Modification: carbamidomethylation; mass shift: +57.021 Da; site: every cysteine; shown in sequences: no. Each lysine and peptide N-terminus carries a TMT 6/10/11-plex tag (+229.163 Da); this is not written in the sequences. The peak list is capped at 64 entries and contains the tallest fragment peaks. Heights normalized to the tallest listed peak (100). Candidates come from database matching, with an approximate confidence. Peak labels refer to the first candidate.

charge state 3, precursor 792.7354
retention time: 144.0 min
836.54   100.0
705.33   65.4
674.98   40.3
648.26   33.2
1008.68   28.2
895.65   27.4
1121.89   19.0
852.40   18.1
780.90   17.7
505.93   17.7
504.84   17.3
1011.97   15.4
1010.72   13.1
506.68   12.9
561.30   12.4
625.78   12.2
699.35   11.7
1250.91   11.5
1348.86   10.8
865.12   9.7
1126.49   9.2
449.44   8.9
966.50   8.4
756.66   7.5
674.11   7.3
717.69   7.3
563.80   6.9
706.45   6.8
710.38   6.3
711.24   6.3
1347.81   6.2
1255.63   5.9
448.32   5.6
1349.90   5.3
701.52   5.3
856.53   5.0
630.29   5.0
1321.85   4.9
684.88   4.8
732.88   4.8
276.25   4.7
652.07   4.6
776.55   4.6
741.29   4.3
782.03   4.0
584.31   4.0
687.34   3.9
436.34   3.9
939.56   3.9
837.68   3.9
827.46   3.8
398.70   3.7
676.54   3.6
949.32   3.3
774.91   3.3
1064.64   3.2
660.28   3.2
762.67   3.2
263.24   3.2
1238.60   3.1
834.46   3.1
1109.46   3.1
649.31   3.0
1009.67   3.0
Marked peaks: y2 (276.25); y3 (436.34); y5 (648.26); y6 (705.33); y7 (852.40); y8 (966.50); y9 (1126.49); y9(2+) (563.80); y10 (1255.63); y11(2+) (684.88); y12(2+) (741.29); b3 (584.31); b4 (699.35); b6 (895.65); b7 (1008.68); b7(2+) (504.84); b8 (1121.89); b9 (1250.91); b9(2+) (625.78); b12(2+) (836.54); b13(2+) (865.12); y5-18 (630.29); y6-18 (687.34); y7-18 (834.46); y9-17 (1109.46); y5 isotope (649.31); y6 isotope (706.45); b7 isotope (1009.67)
Sequences that fit: {"LQIDPVLLECNFGPDCTR": 0.99}
Modified residues: only the fixed ones
Calculated monoisotopic mass: 2375.1816 Da
Precursor mass error: +1.1 ppm
Share of listed intensity explained: 61%
Taxon: Paratrimastix pyriformis

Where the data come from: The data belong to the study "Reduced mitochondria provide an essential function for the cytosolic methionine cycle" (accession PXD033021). Species sampled: Paratrimastix pyriformis. Recorded for this sample: material: cells; tmt channels: differential centrifugation subcellular fractions (LOPIT). The sample was digested using trypsin. The instrument was Orbitrap Fusion, and the fragmentation method was CID. Fragment m/z values are accurate only to about 0.5.